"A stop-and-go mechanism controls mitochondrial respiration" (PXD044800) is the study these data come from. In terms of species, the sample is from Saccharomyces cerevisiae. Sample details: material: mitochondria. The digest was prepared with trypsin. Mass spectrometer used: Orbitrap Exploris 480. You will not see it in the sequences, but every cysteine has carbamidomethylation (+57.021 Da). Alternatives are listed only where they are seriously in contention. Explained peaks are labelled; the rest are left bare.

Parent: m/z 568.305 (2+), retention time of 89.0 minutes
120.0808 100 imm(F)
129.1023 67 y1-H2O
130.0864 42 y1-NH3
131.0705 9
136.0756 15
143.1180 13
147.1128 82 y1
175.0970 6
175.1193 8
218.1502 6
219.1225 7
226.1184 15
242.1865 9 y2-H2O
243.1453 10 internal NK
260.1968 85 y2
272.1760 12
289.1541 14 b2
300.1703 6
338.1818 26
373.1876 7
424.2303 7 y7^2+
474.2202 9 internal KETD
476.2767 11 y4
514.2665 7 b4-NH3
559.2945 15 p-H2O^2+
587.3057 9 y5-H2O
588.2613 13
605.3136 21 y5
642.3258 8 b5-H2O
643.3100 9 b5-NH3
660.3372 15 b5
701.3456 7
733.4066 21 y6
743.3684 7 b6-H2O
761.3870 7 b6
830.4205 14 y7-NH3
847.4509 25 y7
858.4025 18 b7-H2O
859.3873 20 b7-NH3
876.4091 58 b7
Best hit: (fo)-LFNKETDIK (0.90)
Modifications: formylation on the N-terminus; Formula: C51H82N12O17; Calculated monoisotopic mass: 1134.5921 Da; Intensity explained: 82%; Bond coverage: 7 of 8; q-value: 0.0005; Protein: Mitochondrial inner membrane m-AAA protease component YTA10 (AFG3, P39925); Organism: Saccharomyces cerevisiae; Order not fixed by the main ion series: L1-F2